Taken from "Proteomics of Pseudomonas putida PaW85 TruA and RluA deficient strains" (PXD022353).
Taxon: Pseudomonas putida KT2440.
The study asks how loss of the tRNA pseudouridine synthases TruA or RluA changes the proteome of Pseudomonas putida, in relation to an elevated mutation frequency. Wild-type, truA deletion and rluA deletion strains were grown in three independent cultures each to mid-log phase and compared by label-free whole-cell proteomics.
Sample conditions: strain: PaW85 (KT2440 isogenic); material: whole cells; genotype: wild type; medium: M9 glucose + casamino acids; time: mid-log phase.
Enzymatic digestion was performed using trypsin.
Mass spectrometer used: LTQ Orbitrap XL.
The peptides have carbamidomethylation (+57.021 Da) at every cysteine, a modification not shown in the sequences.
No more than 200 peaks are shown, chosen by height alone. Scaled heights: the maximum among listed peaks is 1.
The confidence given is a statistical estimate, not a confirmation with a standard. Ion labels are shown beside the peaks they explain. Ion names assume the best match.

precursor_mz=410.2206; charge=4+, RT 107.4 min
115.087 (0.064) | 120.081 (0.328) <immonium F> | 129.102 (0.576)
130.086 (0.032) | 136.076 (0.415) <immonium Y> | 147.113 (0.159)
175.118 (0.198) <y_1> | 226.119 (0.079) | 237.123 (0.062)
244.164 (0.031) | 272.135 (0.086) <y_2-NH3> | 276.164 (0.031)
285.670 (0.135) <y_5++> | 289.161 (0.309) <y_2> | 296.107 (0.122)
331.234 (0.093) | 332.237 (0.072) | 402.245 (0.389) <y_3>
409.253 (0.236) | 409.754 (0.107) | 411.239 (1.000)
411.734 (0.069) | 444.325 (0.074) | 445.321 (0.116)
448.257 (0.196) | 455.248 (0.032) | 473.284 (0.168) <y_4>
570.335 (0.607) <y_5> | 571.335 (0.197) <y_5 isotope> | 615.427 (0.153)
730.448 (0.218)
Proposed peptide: MDRLFNKYPAINR
Est. probability: 90%
Also possible: nothing close
Modified residues: none
Matched intensity: 45%
Bond coverage: 5 of 12
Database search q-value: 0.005
Measured neutral mass: 1636.853 Da
Stretches of unproven order: M1-Y8